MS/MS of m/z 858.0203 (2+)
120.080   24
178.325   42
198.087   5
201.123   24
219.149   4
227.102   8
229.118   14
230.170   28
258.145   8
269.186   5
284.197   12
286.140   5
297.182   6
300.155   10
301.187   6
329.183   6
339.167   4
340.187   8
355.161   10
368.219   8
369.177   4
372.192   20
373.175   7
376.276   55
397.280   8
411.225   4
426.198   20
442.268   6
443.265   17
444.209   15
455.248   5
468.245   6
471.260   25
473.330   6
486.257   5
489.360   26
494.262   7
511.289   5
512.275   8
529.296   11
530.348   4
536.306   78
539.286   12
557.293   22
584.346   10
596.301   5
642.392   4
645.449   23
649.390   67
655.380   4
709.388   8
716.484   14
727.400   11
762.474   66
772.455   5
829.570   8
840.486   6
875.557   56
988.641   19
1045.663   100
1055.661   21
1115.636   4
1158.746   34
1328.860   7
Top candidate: DIASGLIGLLLIC(cam)K(tmt)
Chance of being right: 99%
PTMs: carbamidomethylation on C13 and a TMT 6/10/11-plex tag on K14; Molecular formula: C75[13C]4H140N17[15N]O21S; Share of listed intensity explained: 65%; Cleavages seen: 12 of 13; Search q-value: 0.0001; Protein: Coagulation factor V (F5, P12259); Measured neutral mass: 1714.026 Da
Interpreted peaks:
m/z 1045.663: y7
m/z 536.306: y2
m/z 649.390: y3
m/z 762.474: y4
m/z 875.557: y5
m/z 376.276: y1
m/z 1158.746: y8
m/z 230.170: intact tag
m/z 201.123: a2
m/z 557.293: b6
m/z 426.198: b5-18
m/z 988.641: y6
m/z 444.209: b5
m/z 229.118: b2
m/z 284.197: GLI internal
m/z 539.286: b6-18
m/z 727.400: b8
m/z 529.296: a6
m/z 300.155: b3
m/z 397.280: LIGL internal
m/z 258.145: SGL internal
m/z 709.388: b8-18
m/z 1328.860: y10
m/z 329.183: IASG internal
m/z 840.486: b9
m/z 369.177: b4-18

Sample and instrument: Organism: Homo sapiens. Sample conditions: material: cultured cells. Protease for the digest: trypsin. Instrument = Orbitrap Fusion Lumos; fragmentation = HCD.